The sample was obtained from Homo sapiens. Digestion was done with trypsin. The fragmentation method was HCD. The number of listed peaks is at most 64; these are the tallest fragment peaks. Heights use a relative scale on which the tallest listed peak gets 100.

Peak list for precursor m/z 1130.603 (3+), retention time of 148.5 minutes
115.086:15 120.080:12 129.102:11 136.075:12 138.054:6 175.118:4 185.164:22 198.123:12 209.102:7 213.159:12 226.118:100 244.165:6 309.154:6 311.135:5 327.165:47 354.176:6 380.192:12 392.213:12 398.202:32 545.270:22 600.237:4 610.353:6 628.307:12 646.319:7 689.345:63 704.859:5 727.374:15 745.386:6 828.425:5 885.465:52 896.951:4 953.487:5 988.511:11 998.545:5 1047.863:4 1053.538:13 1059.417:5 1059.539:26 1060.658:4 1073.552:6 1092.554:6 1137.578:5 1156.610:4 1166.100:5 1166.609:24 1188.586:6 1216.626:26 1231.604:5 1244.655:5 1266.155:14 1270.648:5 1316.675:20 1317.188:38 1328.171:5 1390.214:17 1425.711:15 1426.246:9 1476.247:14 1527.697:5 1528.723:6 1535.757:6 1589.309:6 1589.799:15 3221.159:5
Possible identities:
#1 LVPQTAFTVTANAVANAAIQHNASLPVPAETGSK at M+1 [0.90]
Chemical formula: C149H242N42O48; Calculated mass: 3387.7787 Da; Share of listed intensity explained: 58%; Bond coverage: 17 of 33; Protein: BRCA2-interacting transcriptional repressor EMSY (EMSY, Q7Z589); Protein's organism: Homo sapiens; Neutral mass: 3388.787 Da (M+1 peak)
Peak assignments:
mz,ion
392.213,y4
689.345,y7
885.465,y9
998.545,y10
1156.610,y12
1270.648,y13
1535.757,y15
988.511,y20^2
1073.552,y22^2
1166.100,y24^2
1216.626,y25^2
1266.155,y26^2
1316.675,y27^2
1390.214,y28^2
1425.711,y29^2
1476.247,y30^2
1059.539,y32^3
213.159,b2
610.353,b6
129.102,y1-18
1426.246,b29-17^2
185.164,a2
309.154,int. PQT-18
327.165,int. PQT
398.202,int. PQTA
545.270,int. PQTAF
646.319,int. PQTAFT
120.080,immonium F
1166.609,y24^2+i